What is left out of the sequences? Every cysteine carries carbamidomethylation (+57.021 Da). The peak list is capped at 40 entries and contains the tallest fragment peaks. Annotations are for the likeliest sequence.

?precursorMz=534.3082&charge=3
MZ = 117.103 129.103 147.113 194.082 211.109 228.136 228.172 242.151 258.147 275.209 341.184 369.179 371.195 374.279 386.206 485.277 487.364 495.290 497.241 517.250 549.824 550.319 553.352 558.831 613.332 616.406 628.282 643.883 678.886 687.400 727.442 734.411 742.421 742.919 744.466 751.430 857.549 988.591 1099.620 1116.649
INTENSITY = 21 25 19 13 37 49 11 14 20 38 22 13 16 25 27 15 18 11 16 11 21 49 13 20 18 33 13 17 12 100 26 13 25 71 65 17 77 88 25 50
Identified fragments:
147.11 → y1 +K
275.21 → y2 +K
374.28 → y3 +V
487.36 → y4 +I
616.41 → y5 +E
744.47 → y6 +Q
857.55 → y7 +L
988.59 → y8 +M
1116.65 → y9 +Q
558.83 → y9++
643.88 → y11++ +GI
687.40 → y12++ +S
751.43 → y13++ +Q
228.14 → b2 +VQ
485.28 → b5 +SGI
613.33 → b6 +Q
129.10 → y1-H2O
727.44 → y6-NH3
1099.62 → y9-NH3
549.82 → y9-H2O++
550.32 → y9-NH3++
678.89 → y12-NH3++
742.42 → y13-H2O++
742.92 → y13-NH3++
211.11 → b2-NH3
228.17 → VK internal
242.15 → IQ internal
258.15 → SGI internal
371.20 → LQE internal
386.21 → QSGI internal
Proposed sequence: VQSGIQMLQEIVKK [0.99]
PTMs: none
Elemental formula: C70H125N19O21S
Bonds covered: 12 of 13

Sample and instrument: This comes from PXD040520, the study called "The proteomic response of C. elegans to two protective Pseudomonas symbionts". Biological source: Caenorhabditis elegans. Sample details: material: whole body; genotype: wild type; treatment: Pseudomonas lurida MYb11; time: 12 h post L4 (young adult); medium: peptone-free medium plates. Digestion of the proteins employed trypsin. Spectra were acquired by HCD fragmentation; the instrument was Orbitrap Fusion Lumos.